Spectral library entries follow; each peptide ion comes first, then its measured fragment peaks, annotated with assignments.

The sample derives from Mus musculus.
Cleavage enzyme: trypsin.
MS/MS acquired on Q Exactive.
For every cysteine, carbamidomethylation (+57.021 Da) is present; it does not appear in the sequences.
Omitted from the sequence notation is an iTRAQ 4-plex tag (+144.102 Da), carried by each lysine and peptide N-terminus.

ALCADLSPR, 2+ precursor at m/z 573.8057
101.071[0.020], 110.071[0.094], 112.087[0.029] <imm(R-NH3)>, 120.081[0.026]
133.043[0.027] <imm(C(cam))>, 136.076[0.040], 140.082[0.041], 145.108[0.283] <tag ion>
158.092[0.076] <y1-NH3>, 163.118[0.040], 163.124[0.020], 175.119[0.248] <y1>
188.150[0.197] <a1>, 201.124[0.021] <internal LS>, 202.130[0.021], 212.139[0.031]
216.146[0.377] <b1>, 218.150[0.020], 228.182[0.030], 232.075[0.019] <internal CA>
246.156[0.128], 255.145[0.376] <y2-NH3>, 258.194[0.019], 260.135[0.019]
272.171[0.171] <y2>, 274.121[0.031] <internal LC>, 291.215[0.261], 300.155[0.020] <internal ADL>
301.199[0.066], 301.235[0.052] <a2>, 323.180[0.044], 324.166[0.024]
329.230[0.161] <b2>, 342.177[0.068] <y3-NH3>, 345.159[0.038] <internal LCA>, 345.226[0.040]
347.102[0.085] <internal CAD>, 359.204[0.077] <y3>, 371.102[0.049], 372.237[0.071]
378.246[0.090], 388.195[0.022], 389.112[0.026], 398.251[0.088]
414.246[0.026], 426.281[0.054], 442.276[0.047], 443.274[0.067]
444.257[0.139], 454.276[0.068] <y4-H2O>, 457.289[0.019], 460.187[0.053] <internal LCAD>
460.251[0.051], 461.264[0.053] <a3>, 469.289[0.053], 472.288[0.871] <y4>
475.300[0.359], 482.270[0.018], 489.261[0.125] <b3>, 519.237[0.026]
531.224[0.034], 547.219[0.027], 556.322[0.024], 557.343[0.029]
560.298[0.074] <b4>, 564.314[0.019], 564.802[0.024] <prec-H2O 2+>, 570.290[0.023] <y5-NH3>
587.314[0.106] <y5>, 633.405[0.023], 634.410[0.025], 638.401[0.019]
639.403[0.021], 658.352[0.168] <y6>, 661.357[0.026], 672.369[0.119]
674.323[0.023], 675.326[0.522] <b5>, 692.370[0.019], 703.424[0.028]
760.416[0.021] <a6>, 788.415[0.060] <b6>, 801.359[0.019] <y7-NH3>, 817.448[0.036]
818.381[0.380] <y7>, 857.427[0.050] <b7-H2O>, 875.444[0.043] <b7>, 900.489[0.024]
904.478[0.027], 911.492[0.020], 931.466[0.465] <y8>, 971.517[0.019]
972.495[0.035] <b8>, 983.531[0.024], 984.501[0.033], 985.486[0.020]
1000.531[0.058], 1001.404[0.028], 1001.532[0.402], 1002.502[1.000]
Probability: 0.99

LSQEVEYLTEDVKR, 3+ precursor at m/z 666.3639
101.071[0.137] <imm(Q)>, 102.055[0.139] <imm(E)>, 110.071[0.284], 120.081[0.475]
133.043[0.101], 136.076[1.000] <imm(Y)>, 145.109[0.649] <tag ion>, 157.061[0.206]
157.097[0.114], 159.091[0.170], 175.119[0.601] <y1>, 181.061[0.088]
183.055[0.081], 183.113[0.105], 183.149[0.165], 201.123[0.107]
211.144[0.104], 213.086[0.093], 214.118[0.080], 216.098[0.233]
221.084[0.085], 228.182[0.176], 229.118[0.145], 230.199[0.176] <a1>
244.092[0.090], 246.157[0.196], 249.124[0.101], 253.094[0.115]
258.108[0.092], 258.193[0.203] <b1>, 260.136[0.106], 273.696[0.313] <y3 2+>
274.152[0.294], 283.140[0.083], 291.215[0.833], 301.198[0.088]
328.113[0.081], 329.145[0.093], 331.208[0.121] <y4 2+>, 340.150[0.086]
341.017[0.357], 345.140[0.238] <internal SQE>, 345.226[0.081] <b2>, 355.071[0.127]
358.709[0.080], 359.029[0.246], 362.253[0.140], 387.283[0.087]
390.283[0.462], 400.179[0.095], 404.299[0.099], 421.219[0.257]
425.238[0.087], 430.288[0.089] <y2-NH3>, 438.284[0.130], 445.292[0.079] <a3>
446.253[0.103] <y6 2+>, 447.318[0.083] <y2>, 473.284[0.258] <b3>, 474.243[0.085]
502.796[0.181] <y7 2+>, 524.266[0.170], 531.264[0.173], 533.308[0.078]
534.305[0.315], 546.385[0.321] <y3>, 552.261[0.119], 574.332[0.079] <a4>
584.329[0.169] <y8 2+>, 590.319[0.082], 602.326[0.806] <b4>, 602.378[0.086]
618.314[0.087], 646.390[0.119], 648.346[0.939], 660.360[0.138] <prec-H2O 3+>
661.409[0.259] <y4>, 662.290[0.127], 674.362[0.119], 680.304[0.092]
698.885[0.100], 701.394[0.297] <b5>, 716.354[0.187], 761.430[0.319]
779.371[0.086], 790.461[0.235] <y5>, 829.435[0.170], 830.435[0.788] <b6>
859.433[0.117], 860.418[0.121], 870.449[0.186] <y13 2+>, 874.478[0.160] <y6-NH3>
876.458[0.791], 891.502[0.691] <y6>, 927.490[0.178], 1004.584[0.347] <y7>
1089.584[0.133], 1167.648[0.313] <y8>, 1296.700[0.262] <y9>, 1395.771[0.097] <y10>
Probability: 0.99

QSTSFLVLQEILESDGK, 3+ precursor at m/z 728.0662
101.071[0.045] <imm(Q)>, 110.071[0.052], 120.081[1.000] <imm(F)>, 136.076[0.353]
145.109[0.124] <tag ion>, 159.091[0.070], 165.102[0.363], 175.119[0.135]
183.149[0.035], 185.165[0.064], 213.159[0.050], 215.139[0.048]
226.082[0.038], 227.066[0.047], 228.134[0.040], 228.182[0.051]
235.107[0.069], 235.144[0.063], 240.097[0.043], 242.081[0.080]
242.149[0.097], 243.134[0.039], 244.093[0.181], 258.108[0.070]
259.107[0.099], 263.139[0.102], 276.134[0.287], 283.144[0.037]
288.203[0.035], 289.210[0.052], 291.215[0.603] <y1>, 298.103[0.038]
305.112[0.042], 315.130[0.104], 326.170[0.140], 334.176[0.056]
348.236[0.404] <y2>, 350.134[0.244], 371.192[0.067] <internal LQE>, 374.134[0.096]
376.222[0.044], 391.161[0.412], 402.247[0.069], 404.720[0.063]
420.258[0.212], 433.171[0.053], 445.171[0.056], 449.203[0.129]
454.254[0.059], 461.168[0.060], 461.246[0.035] <b3>, 462.199[0.077]
463.263[0.063] <y3>, 478.194[0.048], 489.280[0.049], 505.287[0.050]
506.289[0.060], 507.290[0.651], 509.203[0.041], 530.268[0.062] <b4-H2O>
542.270[0.063], 548.280[0.070] <b4>, 550.296[0.170] <y4>, 560.280[0.061]
580.241[0.055], 602.364[0.060], 618.372[0.046], 620.374[0.514]
639.347[0.047], 655.356[0.086], 661.329[0.067] <y5-H2O>, 667.357[0.039] <a5>
673.363[0.076], 677.337[0.145] <b5-H2O>, 679.339[0.146] <y5>, 683.353[0.041]
695.348[0.228] <b5>, 696.341[0.037], 696.390[0.043], 715.447[0.039]
733.458[0.583], 780.437[0.038] <a6>, 792.423[0.236] <y6>, 808.433[0.479] <b6>
811.412[0.044], 820.426[0.036], 824.427[0.050], 831.375[0.132]
831.521[0.043], 832.383[0.175], 832.526[0.319], 905.505[0.064] <y7>
907.501[0.325] <b7>, 995.590[0.179], 1015.501[0.071], 1020.586[0.054] <b8>
1034.555[0.043] <y8>, 1066.625[0.087], 1157.544[0.098], 1181.653[0.178]
Probability: 0.99

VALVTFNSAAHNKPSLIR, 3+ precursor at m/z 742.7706
110.071[0.104] <imm(H)>, 120.081[0.078] <imm(F)>, 145.109[0.304] <tag ion>, 157.134[0.039]
158.092[0.021] <y1-NH3>, 159.092[0.019], 163.118[0.021], 171.113[0.041]
175.119[0.215] <y1>, 185.128[0.051], 185.165[0.024], 201.124[0.030]
202.082[0.024], 213.160[0.019], 216.182[0.088] <a1>, 221.128[0.053]
228.182[0.032], 231.156[0.034], 232.141[0.037], 239.175[0.022]
244.177[0.152] <b1>, 249.123[0.024], 252.109[0.024], 259.152[0.361]
262.118[0.035], 284.197[0.069] <internal ALV>, 291.215[0.100], 296.196[0.019]
298.176[0.018] <internal PSL>, 305.140[0.028], 315.215[0.196] <b2>, 343.246[0.059]
344.203[0.018], 344.242[0.142], 367.233[0.027], 371.253[0.026]
372.236[0.730], 385.244[0.020] <internal ALVT>, 387.246[0.030], 400.304[0.119] <a3>
418.222[0.052], 422.255[0.026], 428.299[0.314] <b3>, 442.314[0.018]
443.318[0.037], 457.325[0.263], 485.321[0.857], 499.372[0.027] <a4>
509.288[0.048], 517.289[0.019], 524.306[0.019] <internal HNK>, 527.368[0.127] <b4>
537.317[0.022], 542.342[0.049], 544.359[0.078], 554.342[1.000]
568.343[0.027] <y5-NH3>, 572.353[0.691], 585.372[0.227] <y5>, 590.359[0.050] <y9 2+>
595.345[0.021] <internal AHNK>, 610.405[0.096] <b5-H2O>, 613.367[0.024], 625.418[0.058]
625.877[0.021] <y10 2+>, 628.414[0.061] <b5>, 643.428[0.091], 653.411[0.623]
669.394[0.045] <y11 2+>, 670.440[0.033], 671.422[0.150], 679.395[0.022]
726.416[0.055] <y12 2+>, 757.473[0.030] <b6-H2O>, 799.949[0.039] <y13 2+>, 839.421[0.025]
841.962[0.029] <y14-NH3 2+>, 850.473[0.080] <y14 2+>, 857.570[0.090] <y6>, 889.531[0.021] <b7>
900.007[0.040] <y15 2+>, 932.435[0.039], 954.586[0.040] <y7-NH3>, 956.549[0.024] <y16 2+>
964.564[0.018], 971.612[0.157] <y7>, 992.065[0.035] <y17 2+>, 1003.468[0.021]
1041.605[0.021], 1091.645[0.026] <y8-NH3>, 1108.671[0.123] <y8>, 1115.572[0.019]
1179.707[0.101] <y9>, 1250.744[0.054] <y10>, 1276.578[0.028], 1337.778[0.064] <y11>
1340.661[0.020], 1451.821[0.055] <y12>, 1598.897[0.022] <y13>, 1699.939[0.030] <y14>
Probability: 0.99

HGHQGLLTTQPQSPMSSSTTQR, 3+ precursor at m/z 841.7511
101.071[0.115] <imm(Q)>, 110.071[0.057] <imm(H)>, 126.054[0.063], 138.055[0.200]
145.108[0.096] <tag ion>, 153.102[0.091], 157.097[0.049] <internal SP-CO>, 158.092[0.051] <y1-NH3>
167.082[0.046] <internal SP-H2O>, 175.119[0.324] <y1>, 179.064[0.043], 185.092[0.104] <internal SP>
186.076[0.041], 195.086[0.044] <internal GH>, 198.087[0.053] <internal QS-H2O>, 198.124[0.098] <internal QP-CO>
199.071[0.050], 201.105[0.129] <internal PM-CO>, 203.102[0.044] <internal TT>, 204.086[0.069]
208.108[0.076], 209.092[0.078], 216.097[0.042] <internal QS>, 224.630[0.040]
226.118[0.372] <internal QP>, 229.100[0.071] <internal PM>, 230.114[0.097] <internal TQ>, 280.164[0.045]
282.168[0.074] <b1>, 285.155[0.040], 286.151[0.077] <y2-NH3>, 288.659[0.043]
291.213[0.102], 295.140[0.091] <internal PQS-H2O>, 296.123[0.051], 298.121[0.070] <internal SPM-H2O>
299.171[0.082] <internal QGL>, 302.657[0.248] <b4 2+>, 303.177[0.068] <y2>, 307.163[0.041]
313.150[0.258] <internal PQS>, 316.132[0.113] <internal SPM>, 322.655[0.056] <b5-NH3 2+>, 323.145[0.068] <internal GHQ>
327.138[0.043], 331.167[1.000] <b5 2+>, 337.150[0.050], 365.199[0.058]
373.712[0.596], 380.167[0.056] <internal GHQG>, 387.710[0.503] <b6 2+>, 403.164[0.081] <internal SPMS>
404.225[0.058] <y3>, 430.252[0.045], 444.251[0.162] <b7 2+>, 448.253[0.191] <a3>
469.212[0.052], 472.186[0.049], 476.249[0.316] <b3>, 483.192[0.064]
485.321[0.123], 485.771[0.145] <b8-H2O 2+>, 505.273[0.046] <y4>, 514.280[0.049]
527.288[0.088], 540.214[0.054], 576.313[0.040] <a4>, 583.216[0.071]
592.306[0.060] <y5>, 604.306[0.244] <b4>, 606.334[0.071], 625.304[0.050]
653.299[0.062], 661.329[0.333] <b5>, 662.324[0.042], 679.337[0.122] <y6>
689.373[0.049], 746.417[0.238] <a6>, 748.359[0.041] <y7-H2O>, 766.370[0.314] <y7>
774.413[0.454] <b6>, 778.508[0.116], 859.501[0.042] <a7>, 887.497[0.195] <b7>
897.411[0.168] <y8>, 950.435[0.051], 970.532[0.095] <b8-H2O>, 976.453[0.078] <y9-H2O>
977.440[0.081] <y9-NH3>, 994.462[0.657] <y9>, 1051.473[0.043], 1053.572[0.057]
1063.484[0.065] <y10-H2O>, 1081.492[0.434] <y10>, 1192.531[0.092] <y11-NH3>, 1209.550[0.076] <y11>
1262.574[0.044], 1288.591[0.054] <y12-H2O>, 1289.582[0.068] <y12-NH3>, 1306.605[0.394] <y12>
Probability: 0.99

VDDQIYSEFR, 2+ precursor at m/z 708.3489
101.071[0.073] <imm(Q)>, 110.071[0.111], 112.087[0.073] <imm(R-NH3)>, 120.081[0.735] <imm(F)>
133.043[0.189], 136.076[0.326] <imm(Y)>, 145.108[0.744] <tag ion>, 157.072[0.065]
158.093[0.221] <y1-NH3>, 163.119[0.083], 175.119[1.000] <y1>, 190.097[0.083]
216.182[0.159] <a1>, 217.082[0.067], 228.134[0.075], 228.182[0.057]
230.198[0.056], 244.092[0.084], 244.177[0.178] <b1>, 255.108[0.136]
258.193[0.112], 272.135[0.483], 279.116[0.065], 289.099[0.080]
289.162[0.115], 291.215[0.882], 305.161[0.176] <y2-NH3>, 307.111[0.544]
315.214[0.132], 322.187[0.558] <y2>, 343.246[0.088], 345.704[0.600]
359.119[0.123] <internal DDQ>, 359.205[0.216] <b2>, 368.192[0.087], 369.123[0.103]
380.146[0.061] <internal YSE>, 385.219[0.142], 386.289[0.089], 387.236[0.098]
392.200[0.138], 402.246[0.162], 404.299[0.289], 407.205[0.299]
414.284[0.267], 420.195[0.188], 451.233[0.069] <y3>, 456.329[0.166]
458.272[0.118], 474.231[0.596] <b3>, 475.765[0.059], 476.297[0.153]
491.259[0.072], 505.348[0.097], 506.272[0.079], 521.228[0.174]
523.264[0.059], 527.366[0.122], 529.310[0.083], 530.314[0.115]
538.261[0.113] <y4>, 574.298[0.069] <a4>, 577.340[0.079], 577.388[0.068]
580.286[0.057], 602.290[0.466] <b4>, 602.399[0.253], 615.395[0.098]
650.328[0.097], 676.339[0.077], 681.332[0.069], 684.298[0.071] <y5-NH3>
690.341[0.324], 690.405[0.159], 691.326[0.229], 691.394[0.064]
692.342[0.072], 701.323[0.203] <y5>, 715.374[0.197] <b5>, 724.456[0.060]
738.355[0.098], 807.382[0.141], 814.407[0.201] <y6>, 822.391[0.076]
851.418[0.140], 885.485[0.090], 898.385[0.192], 907.404[0.135]
924.460[0.057] <y7-H2O>, 925.440[0.111] <y7-NH3>, 942.468[0.572] <y7>, 956.525[0.057]
1008.461[0.060], 1017.457[0.071], 1045.452[0.063], 1057.496[0.255] <y8>
1157.607[0.117], 1172.521[0.543] <y9>, 1270.688[0.159], 1271.580[0.499]
Probability: 0.99